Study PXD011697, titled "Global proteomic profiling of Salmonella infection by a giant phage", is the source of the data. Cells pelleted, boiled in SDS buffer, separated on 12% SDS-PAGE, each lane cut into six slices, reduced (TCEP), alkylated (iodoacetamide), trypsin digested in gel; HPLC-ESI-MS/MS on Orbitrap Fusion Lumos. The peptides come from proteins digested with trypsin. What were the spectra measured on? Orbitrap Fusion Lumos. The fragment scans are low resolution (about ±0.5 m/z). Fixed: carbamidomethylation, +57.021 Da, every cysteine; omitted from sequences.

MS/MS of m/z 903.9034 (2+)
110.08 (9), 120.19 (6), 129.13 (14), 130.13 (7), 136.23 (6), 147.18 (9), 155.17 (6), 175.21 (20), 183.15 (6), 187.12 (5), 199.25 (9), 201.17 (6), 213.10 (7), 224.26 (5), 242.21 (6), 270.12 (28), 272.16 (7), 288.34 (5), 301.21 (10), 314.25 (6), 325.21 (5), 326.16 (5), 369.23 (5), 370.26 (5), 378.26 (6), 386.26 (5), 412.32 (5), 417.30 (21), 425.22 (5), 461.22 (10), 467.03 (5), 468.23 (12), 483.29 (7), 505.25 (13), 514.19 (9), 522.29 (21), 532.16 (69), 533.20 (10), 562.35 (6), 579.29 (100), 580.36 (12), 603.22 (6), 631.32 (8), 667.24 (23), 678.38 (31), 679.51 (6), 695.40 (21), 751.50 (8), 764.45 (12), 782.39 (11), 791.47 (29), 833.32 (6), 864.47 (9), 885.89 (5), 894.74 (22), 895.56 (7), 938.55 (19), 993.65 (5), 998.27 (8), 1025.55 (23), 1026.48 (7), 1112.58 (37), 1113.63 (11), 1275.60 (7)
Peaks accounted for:
579.29,y5+
532.16,b5+
1112.58,y10+
678.38,y6+
791.47,y7+
270.12,b3+
1025.55,y9+
667.24,a6+
894.74,parent-H2O++
522.29,y4+
417.30,b4+
695.40,b6+
175.21,y1+
938.55,y8+
505.25,y4-NH3+
580.36,y5+ iso1
782.39,b7+
1113.63,y10+ iso1
533.20,b5+ iso1
514.19,b5-H2O+
1275.60,y11+
1026.48,y9+ iso1
120.19,Imm-F
242.21,a3+
562.35,y5-NH3+
679.51,y6+ iso1
155.17,b2+
136.23,Imm-Y
425.22,y3+
ID: [Delta:H(2)C(2)]-AGDM[Oxidation]DYSSFLVGPSYR, probability 0.90
Theoretical neutral mass: 1805.7931 Da; Precursor mass error: -0.4 ppm; Explained intensity: 70%; Bond coverage: 13 of 15; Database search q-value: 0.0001; Neutral mass: 1805.792 Da